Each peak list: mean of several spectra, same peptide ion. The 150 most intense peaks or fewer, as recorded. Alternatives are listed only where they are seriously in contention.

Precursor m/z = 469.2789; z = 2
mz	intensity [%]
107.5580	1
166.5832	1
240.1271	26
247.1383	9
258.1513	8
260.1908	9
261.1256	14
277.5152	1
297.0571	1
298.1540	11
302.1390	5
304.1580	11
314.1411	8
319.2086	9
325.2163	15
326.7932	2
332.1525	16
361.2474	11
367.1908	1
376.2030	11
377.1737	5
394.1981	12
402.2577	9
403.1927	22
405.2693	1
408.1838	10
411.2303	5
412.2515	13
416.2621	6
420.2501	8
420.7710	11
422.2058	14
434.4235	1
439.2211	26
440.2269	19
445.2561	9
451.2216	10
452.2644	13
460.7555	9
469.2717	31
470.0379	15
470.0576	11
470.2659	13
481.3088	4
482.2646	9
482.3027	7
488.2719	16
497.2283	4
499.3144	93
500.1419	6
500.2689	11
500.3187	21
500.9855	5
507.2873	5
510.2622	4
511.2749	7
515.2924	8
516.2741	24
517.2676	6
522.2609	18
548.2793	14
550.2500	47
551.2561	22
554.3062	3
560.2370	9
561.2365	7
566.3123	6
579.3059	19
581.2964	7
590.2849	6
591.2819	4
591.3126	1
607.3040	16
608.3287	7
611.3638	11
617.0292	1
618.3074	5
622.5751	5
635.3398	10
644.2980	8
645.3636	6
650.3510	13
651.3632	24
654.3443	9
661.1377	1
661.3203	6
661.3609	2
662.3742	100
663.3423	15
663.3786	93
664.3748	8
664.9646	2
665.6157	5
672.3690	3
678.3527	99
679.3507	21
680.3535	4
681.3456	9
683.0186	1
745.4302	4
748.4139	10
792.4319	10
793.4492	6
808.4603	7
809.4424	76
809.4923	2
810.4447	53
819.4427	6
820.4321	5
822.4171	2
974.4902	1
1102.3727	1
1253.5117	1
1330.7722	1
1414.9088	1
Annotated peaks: internal-PAA at 240.1271; b(2)-H2O at 258.1513; y(2) at 260.1908; b(5)(2+) at 304.1580; internal-YPA at 332.1525; y(4) at 402.2577; internal-YPAA at 403.1927; internal-FYP at 408.1838; a(3) at 411.2303; b(3)-NH3 at 422.2058; b(3) at 439.2211; parent-NH3(2+) at 460.7555; parent(2+) at 469.2717; y(5)-NH3 at 482.3027; y(5) at 499.3144; y(5) M+1 at 500.3187; b(5)-NH3 at 590.2849; b(5)-NH3 M+1 at 591.2819; b(5) at 607.3040; y(6)-NH3 at 645.3636; a(6) at 650.3510; b(6)-NH3 at 661.3203; y(6) at 662.3742; b(6) at 678.3527; b(6) M+1 at 679.3507; b(6) M+2 at 680.3535; y(7)-NH3 at 792.4319; y(7) at 809.4424; y(7) M+1 at 810.4447
Likeliest peptide: KFYPAAIK (firm)
PTMs: none; Chemical formula: C47H72N10O10; Protein: Tetratricopeptide repeat domain-containing protein PYG7, chloroplastic (PYG7, C0PEY7); Protein positions: 203-210; Order taken from the database: I7-K8

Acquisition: The material is from Zea mays. Spectra were acquired by CID fragmentation.